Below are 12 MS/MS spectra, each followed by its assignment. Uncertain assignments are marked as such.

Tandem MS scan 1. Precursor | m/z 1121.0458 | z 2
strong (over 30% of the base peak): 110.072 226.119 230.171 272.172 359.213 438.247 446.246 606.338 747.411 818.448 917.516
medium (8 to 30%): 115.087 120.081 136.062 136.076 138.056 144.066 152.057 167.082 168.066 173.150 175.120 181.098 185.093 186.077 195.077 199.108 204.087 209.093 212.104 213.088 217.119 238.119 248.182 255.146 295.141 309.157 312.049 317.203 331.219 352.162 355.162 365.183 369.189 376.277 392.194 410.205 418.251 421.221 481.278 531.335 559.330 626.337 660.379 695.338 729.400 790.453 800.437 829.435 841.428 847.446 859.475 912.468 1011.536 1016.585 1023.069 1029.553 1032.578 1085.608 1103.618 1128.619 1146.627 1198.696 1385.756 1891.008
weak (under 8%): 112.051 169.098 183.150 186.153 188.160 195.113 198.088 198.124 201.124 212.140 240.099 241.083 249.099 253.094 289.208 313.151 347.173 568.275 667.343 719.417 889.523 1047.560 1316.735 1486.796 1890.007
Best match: (+229.16)-ESITSAVVSLPGS(+79.97)PAPS(+79.97)PR
Est. probability: 70%
Not ruled out: (+229.16)-ESITSAVVS(+79.97)LPGSPAPS(+79.97)PR 30%
Localization is not certain.
Protein's organism: Mus musculus
Peak annotations (first sequence): 230.17 is tag ion; 272.17 is y2; 818.45 is b6; 438.25 is y4-H3PO4; 917.52 is b7; 606.34 is y6-H3PO4; 446.25 is b2; 747.41 is b5; 359.21 is b1; 559.33 is b3; 660.38 is b4; 1016.59 is b8; 331.22 is a1; 1085.61 is b9-H2O; 175.12 is y1; 531.34 is a3; 800.44 is b6-H2O; 729.40 is b5-H2O; 1103.62 is b9; 790.45 is a6; 255.15 is y2-NH3; 418.25 is a2; 1198.70 is b10-H2O; 889.52 is a7; 719.42 is a5

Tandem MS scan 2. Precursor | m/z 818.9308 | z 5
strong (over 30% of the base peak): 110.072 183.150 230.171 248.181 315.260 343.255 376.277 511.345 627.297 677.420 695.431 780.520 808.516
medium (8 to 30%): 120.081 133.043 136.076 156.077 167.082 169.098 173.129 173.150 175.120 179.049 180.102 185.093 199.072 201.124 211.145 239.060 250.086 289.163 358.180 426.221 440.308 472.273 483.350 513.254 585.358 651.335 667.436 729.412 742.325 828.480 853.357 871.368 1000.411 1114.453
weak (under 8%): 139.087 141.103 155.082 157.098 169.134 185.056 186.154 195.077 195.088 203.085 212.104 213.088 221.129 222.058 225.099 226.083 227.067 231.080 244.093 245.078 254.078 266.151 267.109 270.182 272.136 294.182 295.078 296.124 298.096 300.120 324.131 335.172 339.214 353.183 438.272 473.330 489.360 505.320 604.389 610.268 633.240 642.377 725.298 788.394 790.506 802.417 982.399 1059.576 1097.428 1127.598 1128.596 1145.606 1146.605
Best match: no reliable match

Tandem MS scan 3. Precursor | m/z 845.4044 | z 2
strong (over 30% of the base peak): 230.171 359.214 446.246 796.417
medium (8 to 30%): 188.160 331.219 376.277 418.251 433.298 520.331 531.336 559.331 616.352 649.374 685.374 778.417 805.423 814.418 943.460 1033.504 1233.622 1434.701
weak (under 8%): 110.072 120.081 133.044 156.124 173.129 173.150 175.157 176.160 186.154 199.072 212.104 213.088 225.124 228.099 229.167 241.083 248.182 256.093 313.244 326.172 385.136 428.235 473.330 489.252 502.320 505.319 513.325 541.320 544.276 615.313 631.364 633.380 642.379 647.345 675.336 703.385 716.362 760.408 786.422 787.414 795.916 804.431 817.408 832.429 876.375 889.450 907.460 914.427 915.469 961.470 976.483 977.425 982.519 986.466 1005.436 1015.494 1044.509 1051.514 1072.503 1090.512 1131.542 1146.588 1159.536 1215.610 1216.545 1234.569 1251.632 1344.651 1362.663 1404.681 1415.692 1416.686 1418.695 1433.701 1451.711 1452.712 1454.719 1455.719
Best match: (+229.16)-ESLGS(+79.97)EEESGK(+229.16)
Est. probability: 99%
Molecular formula: C61[13C]8H115N14[15N]2O30P
Intensity explained: 63%
Protein's organism: Mus musculus
Peak annotations: 230.17 is tag ion; 446.25 is b2; 359.21 is b1; 796.42 is precursor-H3PO4^2+; 331.22 is a1; 520.33 is y3; 376.28 is y1; 433.30 is y2; 559.33 is b3; 531.34 is a3; 1033.50 is y8-H3PO4; 649.37 is y4; 418.25 is a2; 616.35 is b4; 685.37 is b5-H3PO4; 1233.62 is y10-H3PO4; 778.42 is y5; 814.42 is b6-H3PO4; 943.46 is b7-H3PO4; 1072.50 is b8-H3PO4; 976.48 is y7-H3PO4; 907.46 is y6; 1146.59 is y9-H3PO4; 428.24 is b2-H2O; 631.36 is y4-H2O; 760.41 is y5-H2O; 889.45 is y6-H2O; 1159.54 is b9-H3PO4; 541.32 is b3-H2O; 502.32 is y3-H2O

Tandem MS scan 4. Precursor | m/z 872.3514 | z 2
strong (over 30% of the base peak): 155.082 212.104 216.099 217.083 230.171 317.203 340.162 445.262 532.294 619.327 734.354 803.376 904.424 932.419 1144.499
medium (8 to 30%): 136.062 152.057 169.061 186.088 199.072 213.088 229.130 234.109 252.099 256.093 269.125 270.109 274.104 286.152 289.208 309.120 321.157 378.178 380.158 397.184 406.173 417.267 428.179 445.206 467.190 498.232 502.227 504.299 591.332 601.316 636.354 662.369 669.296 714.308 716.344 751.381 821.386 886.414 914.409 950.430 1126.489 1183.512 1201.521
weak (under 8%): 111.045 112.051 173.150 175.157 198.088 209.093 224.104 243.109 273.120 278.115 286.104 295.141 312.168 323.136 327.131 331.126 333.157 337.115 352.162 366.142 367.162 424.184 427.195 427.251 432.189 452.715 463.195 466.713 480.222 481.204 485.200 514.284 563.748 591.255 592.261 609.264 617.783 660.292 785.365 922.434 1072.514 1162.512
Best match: (+229.16)-SQSSDS(+79.97)EPDGPGGQS
Est. probability: 99%
Molecular formula: C62[13C]4H104N18[15N]O34P
Intensity explained: 63%
Protein's organism: Mus musculus
Peak annotations: 932.42 is b7-H3PO4; 734.35 is b5; 803.38 is b6-H3PO4; 230.17 is tag ion; 445.26 is b2; 532.29 is b3; 1144.50 is b9-H3PO4; 155.08 is int. GP; 217.08 is y2-NH3; 317.20 is b1; 340.16 is int. PGGQ; 619.33 is b4; 216.10 is y2-H2O; 212.10 is int. GPG; 445.21 is y5; 1201.52 is b10-H3PO4; 186.09 is int. GQ; 270.11 is int. PDG; 504.30 is a3; 417.27 is a2; 591.33 is a4; 502.23 is y6; 716.34 is b5-H2O; 213.09 is int. PD; 269.13 is int. GPGG; 428.18 is y5-NH3; 274.10 is y3-NH3; 289.21 is a1; 234.11 is y2; 601.32 is b4-H2O; 714.31 is y8; 427.25 is b2-H2O; 514.28 is b3-H2O; 273.12 is y3-H2O; 243.11 is int. GGQ; 424.18 is int. PDGPG; 427.20 is y5-H2O; 331.13 is y4-NH3; 327.13 is int. DGPG; 367.16 is int. PDGP; 485.20 is y6-NH3; 481.20 is int. PDGPGG

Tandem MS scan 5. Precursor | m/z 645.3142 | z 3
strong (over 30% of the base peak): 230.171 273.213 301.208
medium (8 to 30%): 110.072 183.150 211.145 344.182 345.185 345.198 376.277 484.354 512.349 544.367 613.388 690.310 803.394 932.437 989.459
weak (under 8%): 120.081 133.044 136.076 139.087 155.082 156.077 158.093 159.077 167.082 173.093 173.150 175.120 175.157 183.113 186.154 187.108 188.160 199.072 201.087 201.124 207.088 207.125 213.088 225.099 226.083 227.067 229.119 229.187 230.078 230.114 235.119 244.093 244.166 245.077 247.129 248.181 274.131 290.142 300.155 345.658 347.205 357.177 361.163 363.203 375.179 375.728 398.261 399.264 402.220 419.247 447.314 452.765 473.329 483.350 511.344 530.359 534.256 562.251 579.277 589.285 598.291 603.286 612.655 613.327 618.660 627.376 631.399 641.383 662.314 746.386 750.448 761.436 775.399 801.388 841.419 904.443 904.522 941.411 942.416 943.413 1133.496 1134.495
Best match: (+229.16)-N(+0.98)GC(+57.02)QLEGPHS(+79.97)PAK(+229.16)
Est. probability: 99%
Molecular formula: C73[13C]8H131N20[15N]2O28PS
Intensity explained: 39%
Protein's organism: Mus musculus
Peak annotations: 230.17 is tag ion; 544.37 is y3; 690.31 is b4; 376.28 is y1; 989.46 is b7; 345.20 is b1; 613.39 is y4-H3PO4; 932.44 is b6; 110.07 is immonium H; 803.39 is b5; 375.73 is y5-H3PO4^2+; 562.25 is b3; 447.31 is y2; 750.45 is y5-H3PO4; 662.31 is a4; 775.40 is a5; 904.44 is a6; 612.66 is precursor-H3PO4^3+; 300.16 is int. LEG; 746.39 is y12-H3PO4^2+; 904.52 is y7-H3PO4; 534.26 is a3; 133.04 is immonium C(cam); 603.29 is b9-H2O^2+; 452.77 is y7-H3PO4^2+; 402.22 is b2

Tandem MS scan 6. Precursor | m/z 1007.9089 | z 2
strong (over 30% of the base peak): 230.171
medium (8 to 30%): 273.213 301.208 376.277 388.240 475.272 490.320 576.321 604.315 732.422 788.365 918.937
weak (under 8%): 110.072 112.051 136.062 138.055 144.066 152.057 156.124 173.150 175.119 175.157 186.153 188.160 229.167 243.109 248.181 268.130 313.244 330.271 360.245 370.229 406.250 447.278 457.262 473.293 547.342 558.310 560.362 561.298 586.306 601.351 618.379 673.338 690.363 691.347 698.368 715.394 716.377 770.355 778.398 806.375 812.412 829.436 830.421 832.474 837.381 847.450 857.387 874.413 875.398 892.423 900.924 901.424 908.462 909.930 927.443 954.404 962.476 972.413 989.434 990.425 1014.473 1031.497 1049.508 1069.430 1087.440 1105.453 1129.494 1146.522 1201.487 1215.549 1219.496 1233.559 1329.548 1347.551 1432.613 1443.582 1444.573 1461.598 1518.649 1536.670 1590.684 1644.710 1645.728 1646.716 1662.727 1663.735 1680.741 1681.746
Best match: (+229.16)-ASSES(+79.97)DS(+79.97)DDNQNK(+229.16)
Est. probability: 98%
Molecular formula: C67[13C]8H123N19[15N]2O39P2
Intensity explained: 61%
Protein's organism: Mus musculus
Peak annotations: 230.17 is tag ion; 301.21 is b1; 376.28 is y1; 273.21 is a1; 732.42 is y4; 388.24 is b2; 490.32 is y2; 788.37 is b6-H3PO4; 604.32 is b4; 576.32 is a4; 475.27 is b3; 847.45 is y5; 618.38 is y3; 360.25 is a2; 447.28 is a3; 673.34 is b5-H3PO4; 1031.50 is y7-H3PO4; 715.39 is y4-NH3; 473.29 is y2-NH3; 601.35 is y3-NH3; 457.26 is b3-H2O; 830.42 is y5-NH3; 962.48 is y6; 586.31 is b4-H2O; 370.23 is b2-H2O; 1146.52 is y8-H3PO4; 829.44 is y5-H2O

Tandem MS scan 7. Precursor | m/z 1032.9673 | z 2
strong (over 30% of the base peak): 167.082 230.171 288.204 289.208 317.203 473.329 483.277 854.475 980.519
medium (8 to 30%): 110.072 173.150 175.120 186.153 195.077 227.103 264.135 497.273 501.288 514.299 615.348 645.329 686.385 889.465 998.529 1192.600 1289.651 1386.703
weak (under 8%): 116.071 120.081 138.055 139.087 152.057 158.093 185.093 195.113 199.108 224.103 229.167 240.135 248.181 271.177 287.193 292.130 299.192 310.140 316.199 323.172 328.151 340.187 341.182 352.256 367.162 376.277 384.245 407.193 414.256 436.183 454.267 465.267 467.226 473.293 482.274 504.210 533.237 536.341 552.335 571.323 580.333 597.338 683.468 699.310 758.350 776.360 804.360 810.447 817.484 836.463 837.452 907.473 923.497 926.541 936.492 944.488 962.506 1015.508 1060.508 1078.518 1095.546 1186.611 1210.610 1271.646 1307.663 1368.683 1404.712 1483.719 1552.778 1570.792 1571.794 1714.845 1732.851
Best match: (+229.16)-SPS(+79.97)PPPDGS(+79.97)PAATPEIR
Est. probability: 98%
Molecular formula: C80[13C]4H136N21[15N]O34P2
Intensity explained: 62%
Protein's organism: Mus musculus
Peak annotations: 230.17 is tag ion; 483.28 is b3-H3PO4; 317.20 is b1; 980.52 is y10-H3PO4; 854.48 is y8; 289.21 is a1; 288.20 is y2; 514.30 is y4; 175.12 is y1; 1386.70 is y14-H3PO4; 1289.65 is y13-H3PO4; 497.27 is y4-NH3; 1192.60 is y12-H3PO4; 227.10 is int. PE; 889.47 is b7-H3PO4; 615.35 is y5; 645.33 is y13-H3PO4^2+; 686.39 is y6; 580.33 is b4-H3PO4; 271.18 is y2-NH3; 1095.55 is y11-H3PO4; 407.19 is int. PPPD; 836.46 is y8-H2O; 310.14 is int. PPD; 199.11 is int. TP; 340.19 is int. PEI; 367.16 is int. PPDG; 195.11 is int. PP; 158.09 is y1-NH3; 240.14 is int. PAA; 414.26 is b2; 597.34 is y5-H2O; 328.15 is int. TPE; 923.50 is y9-H3PO4; 837.45 is y8-NH3; 341.18 is int. PAAT

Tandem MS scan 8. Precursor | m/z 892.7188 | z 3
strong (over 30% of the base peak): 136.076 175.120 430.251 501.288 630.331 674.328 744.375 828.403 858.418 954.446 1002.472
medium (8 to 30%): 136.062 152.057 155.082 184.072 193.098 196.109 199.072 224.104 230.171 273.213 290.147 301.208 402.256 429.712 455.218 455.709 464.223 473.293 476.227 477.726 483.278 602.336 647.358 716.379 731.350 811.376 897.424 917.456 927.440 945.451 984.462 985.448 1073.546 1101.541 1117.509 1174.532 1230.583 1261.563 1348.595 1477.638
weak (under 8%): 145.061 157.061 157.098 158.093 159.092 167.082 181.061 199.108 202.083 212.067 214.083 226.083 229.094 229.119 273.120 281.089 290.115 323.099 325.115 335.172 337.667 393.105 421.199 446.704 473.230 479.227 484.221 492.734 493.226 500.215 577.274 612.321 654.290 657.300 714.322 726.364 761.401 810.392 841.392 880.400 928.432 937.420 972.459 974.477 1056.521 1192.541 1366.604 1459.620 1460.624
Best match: (+229.16)-AEAENNSGVESSGYGS(+79.97)PGPTWDR
Est. probability: 98%
Molecular formula: C106[13C]4H164N30[15N]O45P
Intensity explained: 80%
Peak annotations: 828.40 is y7; 630.33 is b4; 1002.47 is b8; 744.38 is b5; 501.29 is b3; 175.12 is y1; 430.25 is b2; 954.45 is y9-H3PO4; 858.42 is b6; 136.08 is immonium Y; 674.33 is y5; 945.45 is b7; 985.45 is b8-NH3; 731.35 is y6; 1174.53 is y11-H3PO4; 230.17 is tag ion; 301.21 is b1; 1348.60 is y13-H3PO4; 602.34 is a4; 290.15 is y2; 476.23 is y3; 1261.56 is y12-H3PO4; 984.46 is b8-H2O; 1101.54 is b9; 483.28 is b3-H2O; 155.08 is int. PG; 917.46 is a7; 473.29 is a3; 1477.64 is y14-H3PO4; 716.38 is a5; 1117.51 is y10-H3PO4; 402.26 is a2; 1073.55 is a9; 897.42 is y8-H3PO4; 184.07 is int. NS-H2O; 811.38 is y7-NH3; 273.21 is a1; 477.73 is y9-H3PO4^2+; 1230.58 is b10; 927.44 is b7-H2O; 841.39 is b6-NH3; 577.27 is y4; 159.09 is immonium W; 654.29 is int. PGPTWD; 726.36 is b5-H2O; 810.39 is y7-H2O; 157.10 is int. GV; 714.32 is y6-NH3; 199.11 is int. PT; 229.12 is int. VE; 974.48 is a8; 145.06 is int. SG; 500.22 is int. PTWD; 657.30 is y5-NH3; 158.09 is y1-NH3; 273.12 is y2-NH3; 928.43 is b7-NH3; 202.08 is int. NS; 229.09 is int. NN; 612.32 is b4-H2O; 337.67 is y5^2+

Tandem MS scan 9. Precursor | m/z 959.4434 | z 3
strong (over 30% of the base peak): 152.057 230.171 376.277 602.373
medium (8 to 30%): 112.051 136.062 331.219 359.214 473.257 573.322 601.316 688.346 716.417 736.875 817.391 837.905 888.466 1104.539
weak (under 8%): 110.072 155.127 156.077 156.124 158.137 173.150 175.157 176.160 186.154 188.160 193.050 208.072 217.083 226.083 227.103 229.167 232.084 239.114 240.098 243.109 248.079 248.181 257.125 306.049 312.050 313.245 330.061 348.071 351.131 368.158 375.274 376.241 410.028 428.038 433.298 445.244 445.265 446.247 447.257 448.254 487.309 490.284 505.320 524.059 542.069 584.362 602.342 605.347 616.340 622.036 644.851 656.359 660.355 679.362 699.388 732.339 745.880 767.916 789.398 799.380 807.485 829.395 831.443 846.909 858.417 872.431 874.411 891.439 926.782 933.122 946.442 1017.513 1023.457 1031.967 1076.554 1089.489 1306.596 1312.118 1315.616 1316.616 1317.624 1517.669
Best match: (+229.16)-ENQSEGK(+229.16)GS(+79.97)DSDSEGDNPEK(+229.16)
Est. probability: 98%
Molecular formula: C104[13C]12H186N28[15N]3O51P
Intensity explained: 59%
Protein's organism: Mus musculus
Peak annotations: 230.17 is tag ion; 602.37 is y3; 376.28 is y1; 716.42 is y4; 359.21 is b1; 331.22 is a1; 736.88 is b10-H3PO4^2+; 601.32 is b3; 473.26 is b2; 817.39 is b5; 837.91 is b12-H3PO4^2+; 888.47 is y6; 1104.54 is y8; 688.35 is b4; 573.32 is a3; 505.32 is y2; 789.40 is a5; 699.39 is y4-NH3; 874.41 is b6; 616.34 is b7^2+; 1306.60 is y10; 1031.97 is b16-H3PO4^2+; 679.36 is b9-H3PO4^2+; 660.36 is a4; 445.27 is a2; 926.78 is precursor-H3PO4^3+; 831.44 is y5; 644.85 is b8^2+; 243.11 is int. NQ; 227.10 is int. PE; 799.38 is b5-H2O; 1017.51 is y7; 584.36 is y3-H2O; 487.31 is y2-H2O; 217.08 is int. SE

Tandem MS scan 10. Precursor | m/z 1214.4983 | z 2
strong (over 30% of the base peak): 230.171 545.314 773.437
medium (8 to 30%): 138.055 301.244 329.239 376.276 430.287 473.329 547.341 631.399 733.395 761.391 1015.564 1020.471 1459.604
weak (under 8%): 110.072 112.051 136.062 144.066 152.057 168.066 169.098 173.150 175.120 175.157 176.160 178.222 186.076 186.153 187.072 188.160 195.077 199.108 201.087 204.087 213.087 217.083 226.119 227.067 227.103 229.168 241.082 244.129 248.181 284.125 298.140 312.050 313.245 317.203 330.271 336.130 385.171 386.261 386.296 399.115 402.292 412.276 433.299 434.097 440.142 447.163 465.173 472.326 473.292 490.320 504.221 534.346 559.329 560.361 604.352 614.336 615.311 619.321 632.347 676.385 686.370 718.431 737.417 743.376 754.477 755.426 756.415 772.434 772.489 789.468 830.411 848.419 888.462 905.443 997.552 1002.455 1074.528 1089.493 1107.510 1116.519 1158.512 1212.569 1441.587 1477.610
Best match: (+229.16)-VTDSESGDS(+79.97)S(+79.97)GEDPEGNK(+229.16)
Est. probability: 99%
Molecular formula: C85[13C]8H150N22[15N]2O47P2
Intensity explained: 61%
Protein's organism: Mus musculus
Peak annotations: 230.17 is tag ion; 773.44 is y5; 545.31 is b3; 547.34 is y3; 376.28 is y1; 329.24 is b1; 301.24 is a1; 1020.47 is b8; 761.39 is b5; 733.40 is a5; 430.29 is b2; 632.35 is b4; 490.32 is y2; 848.42 is b6; 676.39 is y4; 227.10 is int. PE; 888.46 is y6; 755.43 is y5-H2O; 905.44 is b7; 402.29 is a2; 756.42 is y5-NH3; 1089.49 is b9-H3PO4; 412.28 is b2-H2O; 830.41 is b6-H2O; 614.34 is b4-H2O; 199.11 is int. PE-CO; 284.13 is int. PEG; 604.35 is a4; 213.09 is int. DP; 1074.53 is y8; 1002.46 is b8-H2O; 473.29 is y2-NH3; 743.38 is b5-H2O; 217.08 is int. TD; 187.07 is int. GE

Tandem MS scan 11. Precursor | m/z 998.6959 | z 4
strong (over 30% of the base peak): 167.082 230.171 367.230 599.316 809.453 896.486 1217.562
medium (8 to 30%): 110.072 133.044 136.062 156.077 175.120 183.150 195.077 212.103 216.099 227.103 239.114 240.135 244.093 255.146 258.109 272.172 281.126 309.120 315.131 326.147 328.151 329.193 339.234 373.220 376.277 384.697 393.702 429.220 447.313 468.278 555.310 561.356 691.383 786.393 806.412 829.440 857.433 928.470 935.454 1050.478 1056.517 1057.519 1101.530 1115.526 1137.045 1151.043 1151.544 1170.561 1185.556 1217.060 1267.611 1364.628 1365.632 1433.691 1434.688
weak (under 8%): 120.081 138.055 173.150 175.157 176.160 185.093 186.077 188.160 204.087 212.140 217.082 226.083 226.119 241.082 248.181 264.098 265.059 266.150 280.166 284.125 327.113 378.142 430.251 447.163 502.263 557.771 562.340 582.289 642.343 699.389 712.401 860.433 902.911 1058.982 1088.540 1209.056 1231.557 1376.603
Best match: (+229.16)-HTSSSGAAEGASC(+57.02)SERPAGSLAC(+57.02)PS(+79.97)PNC(+57.02)SPLPETPR
Est. probability: 99%
Molecular formula: C155[13C]4H257N49[15N]O62PS3
Intensity explained: 61%
Protein's organism: Mus musculus
Peak annotations: 230.17 is tag ion; 599.32 is y5; 809.45 is y7; 167.08 is int. SP-H2O; 367.23 is b1; 896.49 is y8; 110.07 is immonium H; 373.22 is y3; 1151.54 is b22^2+ isotope; 1057.52 is b9; 1056.52 is y9; 857.43 is b7; 272.17 is y2; 1434.69 is y13-H3PO4 isotope; 393.70 is b6^2+; 429.22 is b7^2+; 255.15 is y2-NH3; 175.12 is y1; 384.70 is b6-H2O^2+; 133.04 is immonium C(cam); 212.10 is int. PN; 468.28 is b2; 1115.53 is b21^2+; 1433.69 is y13-H3PO4; 339.23 is a1; 1170.56 is y10; 928.47 is b8; 328.15 is int. PET; 1151.04 is b22^2+; 227.10 is int. PE; 786.39 is b6; 829.44 is a7; 1267.61 is y11; 1050.48 is b20-NH3^2+; 258.11 is int. AEG; 216.10 is int. SGA; 555.31 is b3; 217.08 is int. SE; 582.29 is y5-NH3; 226.12 is int. PAG; 642.34 is b4; 265.06 is int. PS(+79.97); 1058.98 is b20^2+; 185.09 is int. SP; 557.77 is b10^2+; 502.26 is y4; 902.91 is b16^2+; 712.40 is y6

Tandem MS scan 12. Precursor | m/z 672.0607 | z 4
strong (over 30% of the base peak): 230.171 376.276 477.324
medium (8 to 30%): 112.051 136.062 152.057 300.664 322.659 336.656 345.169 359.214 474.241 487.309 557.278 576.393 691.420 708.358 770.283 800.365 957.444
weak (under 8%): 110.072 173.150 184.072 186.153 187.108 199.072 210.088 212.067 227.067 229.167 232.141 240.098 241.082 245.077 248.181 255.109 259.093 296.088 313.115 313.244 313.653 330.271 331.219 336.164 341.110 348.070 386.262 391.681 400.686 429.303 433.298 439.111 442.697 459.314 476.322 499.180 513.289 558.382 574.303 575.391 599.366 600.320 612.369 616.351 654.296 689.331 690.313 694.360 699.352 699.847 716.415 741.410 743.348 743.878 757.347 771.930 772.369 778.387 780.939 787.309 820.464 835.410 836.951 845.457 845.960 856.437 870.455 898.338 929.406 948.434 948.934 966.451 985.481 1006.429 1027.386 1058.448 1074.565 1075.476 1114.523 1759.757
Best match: (+229.16)-EDT(+79.97)DQEEK(+229.16)AS(+79.97)NEDVTK(+229.16)
Est. probability: 99%
Molecular formula: C96[13C]12H178N23[15N]3O48P2
Intensity explained: 57%
Protein's organism: Mus musculus
Peak annotations: 477.32 is y2; 230.17 is tag ion; 376.28 is y1; 576.39 is y3; 691.42 is y4; 474.24 is b2; 557.28 is b3-H3PO4; 708.36 is b8-H3PO4^2+; 800.37 is b5-H3PO4; 359.21 is b1; 487.31 is int. EK(+229.16); 770.28 is b4; 929.41 is b6-H3PO4; 241.08 is int. EE-H2O; 898.34 is b5; 429.30 is int. K(+229.16)A; 757.35 is b8^2+; 716.42 is y9-H3PO4^2+; 780.94 is y10-H3PO4^2+; 1058.45 is b7-H3PO4; 743.88 is b9-H3PO4^2+; 616.35 is int. EEK(+229.16); 845.96 is y11-H3PO4^2+ isotope; 331.22 is a1; 459.31 is y2-H2O; 1006.43 is b13-H3PO4^2+; 1074.57 is y8-H3PO4; 227.07 is int. ED-H2O; 845.46 is y11-H3PO4^2+; 245.08 is int. ED; 1027.39 is b6; 259.09 is int. EE; 558.38 is y3-H2O; 820.46 is y5

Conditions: Source species: Mus musculus. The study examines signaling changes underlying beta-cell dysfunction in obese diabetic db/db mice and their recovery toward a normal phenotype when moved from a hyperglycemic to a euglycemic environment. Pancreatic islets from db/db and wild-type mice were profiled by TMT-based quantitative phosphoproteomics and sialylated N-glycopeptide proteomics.